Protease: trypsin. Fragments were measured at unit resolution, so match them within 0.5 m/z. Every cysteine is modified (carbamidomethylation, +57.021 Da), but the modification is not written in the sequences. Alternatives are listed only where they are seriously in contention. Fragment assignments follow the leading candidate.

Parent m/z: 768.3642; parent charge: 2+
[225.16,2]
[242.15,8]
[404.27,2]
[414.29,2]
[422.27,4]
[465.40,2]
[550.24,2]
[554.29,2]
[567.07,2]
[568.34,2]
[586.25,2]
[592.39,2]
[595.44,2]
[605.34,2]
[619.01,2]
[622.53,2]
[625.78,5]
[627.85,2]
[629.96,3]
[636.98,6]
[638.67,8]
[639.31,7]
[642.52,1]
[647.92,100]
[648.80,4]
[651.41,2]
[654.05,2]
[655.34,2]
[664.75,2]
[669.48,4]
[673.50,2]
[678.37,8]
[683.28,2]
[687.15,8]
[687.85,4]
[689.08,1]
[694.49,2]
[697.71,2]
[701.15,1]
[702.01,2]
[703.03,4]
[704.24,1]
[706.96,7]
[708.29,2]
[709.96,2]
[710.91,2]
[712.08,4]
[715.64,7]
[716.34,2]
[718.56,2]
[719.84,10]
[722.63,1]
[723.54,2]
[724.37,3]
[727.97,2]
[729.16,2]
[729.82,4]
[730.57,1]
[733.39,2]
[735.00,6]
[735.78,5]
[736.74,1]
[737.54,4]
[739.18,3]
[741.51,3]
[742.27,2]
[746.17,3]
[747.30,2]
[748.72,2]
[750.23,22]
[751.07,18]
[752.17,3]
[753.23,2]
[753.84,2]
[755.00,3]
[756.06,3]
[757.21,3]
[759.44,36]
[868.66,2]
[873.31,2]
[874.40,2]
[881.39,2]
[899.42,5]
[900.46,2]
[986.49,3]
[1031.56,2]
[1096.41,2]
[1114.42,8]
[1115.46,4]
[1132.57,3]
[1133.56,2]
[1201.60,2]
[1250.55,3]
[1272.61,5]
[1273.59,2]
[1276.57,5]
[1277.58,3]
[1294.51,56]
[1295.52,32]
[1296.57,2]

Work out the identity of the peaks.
{"y7": 550.24, "y14": 1294.51, "y14^2": 647.92, "b2 +IQ": 242.15, "b8": 899.42, "b9 +S": 986.49, "b11 +GA": 1114.42, "b12 +S": 1201.60, "b13 +A": 1272.61, "y14-H2O": 1276.57, "b14-H2O^2": 678.37, "precursor-H2O^2": 759.44, "b8+i": 900.46, "b11+i": 1115.46, "b13+i": 1273.59, "y14+i": 1295.52}

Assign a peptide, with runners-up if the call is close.
IQPTSKDESGASATGS (99%)

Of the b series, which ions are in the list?
b2, b8, b9, b11, b12 and b13.

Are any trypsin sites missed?
1 left uncut: after K6.

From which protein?
GRIP1-associated protein 1 (A0A8W8LUN5), residues 767 to 782.